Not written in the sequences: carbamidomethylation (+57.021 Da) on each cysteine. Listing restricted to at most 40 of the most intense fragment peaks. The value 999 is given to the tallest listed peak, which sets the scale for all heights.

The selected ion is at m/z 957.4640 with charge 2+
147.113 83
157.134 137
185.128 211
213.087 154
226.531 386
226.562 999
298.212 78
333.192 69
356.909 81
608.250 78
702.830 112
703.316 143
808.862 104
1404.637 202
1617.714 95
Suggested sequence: AILPDPTANLNWCDWK (0.90)
Elemental formula: C87H128N22O25S; Monoisotopic mass: 1912.9142 Da; Mass error: -0.4 ppm; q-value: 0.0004; From protein: L-aminoadipate-semialdehyde dehydrogenase (FOMPIDRAFT_1166520, S8FG71); Precursor neutral mass: 1912.913 Da; Residues the ladder does not order: A1-I2, P4-D5, P6-W12, C13-D14
Fragment matches: 147.11: y1, 157.13: a2, 185.13: b2, 298.21: b3, 333.19: y2, 608.25: y4, 808.86: y13²⁺, 1404.64: y11

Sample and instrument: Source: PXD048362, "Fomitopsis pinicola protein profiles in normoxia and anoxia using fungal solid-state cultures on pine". The biological source of the sample is Fomitopsis pinicola. The peptides come from proteins digested with trypsin. The instrument in this experiment was Orbitrap Exploris 480.